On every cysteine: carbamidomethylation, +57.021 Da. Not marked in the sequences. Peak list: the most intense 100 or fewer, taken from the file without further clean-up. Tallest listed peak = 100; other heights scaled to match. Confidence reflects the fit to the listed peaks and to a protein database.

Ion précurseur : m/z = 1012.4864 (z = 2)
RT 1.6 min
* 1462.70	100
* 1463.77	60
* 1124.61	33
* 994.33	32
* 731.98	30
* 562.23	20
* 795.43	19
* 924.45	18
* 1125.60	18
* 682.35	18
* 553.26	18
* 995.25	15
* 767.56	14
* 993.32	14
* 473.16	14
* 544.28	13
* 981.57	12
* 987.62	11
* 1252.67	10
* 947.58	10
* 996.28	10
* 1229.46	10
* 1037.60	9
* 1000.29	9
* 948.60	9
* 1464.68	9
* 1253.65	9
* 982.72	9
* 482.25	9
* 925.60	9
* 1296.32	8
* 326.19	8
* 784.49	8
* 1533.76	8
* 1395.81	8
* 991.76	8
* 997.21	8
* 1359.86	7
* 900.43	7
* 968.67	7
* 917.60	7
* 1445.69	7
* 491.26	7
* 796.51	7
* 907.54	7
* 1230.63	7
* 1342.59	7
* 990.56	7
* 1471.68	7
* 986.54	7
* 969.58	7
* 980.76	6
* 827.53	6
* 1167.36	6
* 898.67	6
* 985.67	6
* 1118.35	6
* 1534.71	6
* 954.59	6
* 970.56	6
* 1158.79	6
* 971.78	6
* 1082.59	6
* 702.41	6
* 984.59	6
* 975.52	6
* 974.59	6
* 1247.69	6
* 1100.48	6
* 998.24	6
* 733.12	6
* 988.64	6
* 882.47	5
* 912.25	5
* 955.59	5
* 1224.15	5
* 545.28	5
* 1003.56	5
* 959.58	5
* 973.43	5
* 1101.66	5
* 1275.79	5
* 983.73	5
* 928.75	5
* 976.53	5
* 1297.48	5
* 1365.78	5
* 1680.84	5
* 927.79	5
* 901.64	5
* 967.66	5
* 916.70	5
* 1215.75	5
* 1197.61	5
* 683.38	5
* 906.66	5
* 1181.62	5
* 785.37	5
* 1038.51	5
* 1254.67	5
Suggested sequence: [Acetyl]-WDFAPLQSLELEAGYSR
Match confidence: 0.70
Not ruled out: other - 0.30
Assignments: 1462.70 y13 | 1463.77 y13 isotope | 1124.61 y10 | 731.98 y13++ | 562.23 b4 | 795.43 y7 | 924.45 y8 | 1125.60 y10 isotope | 682.35 y6 | 553.26 y5 | 767.56 y14++ | 473.16 b3-H2O | 544.28 b4-H2O | 987.62 b8 | 1252.67 y11 | 1037.60 y9 | 1253.65 y11 isotope | 482.25 y4 | 925.60 y8 isotope | 326.19 b2-H2O | 1533.76 y14 | 900.43 b7 | 1445.69 y13-NH3 | 491.26 b3 | 796.51 y7 isotope | 1471.68 b12 | 1534.71 y14 isotope | 1082.59 b9-H2O | 1100.48 b9 | 988.64 b8 isotope | 882.47 b7-H2O | 1003.56 precursor-H2O++ | 1365.78 y12 | 1680.84 y15 | 1038.51 y9 isotope

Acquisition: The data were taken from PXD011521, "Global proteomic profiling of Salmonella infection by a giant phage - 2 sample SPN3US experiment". The study profiles the proteome of Salmonella enterica serovar Typhimurium cells infected with the giant phage SPN3US. It compares them with an uninfected culture at 20 minutes post infection. Each sample's gel lane was cut into six slices that were analysed separately. Enzymatic digestion was performed using trypsin. Acquired on LTQ Orbitrap Velos. Expect fragment mass errors of up to 0.5 m/z.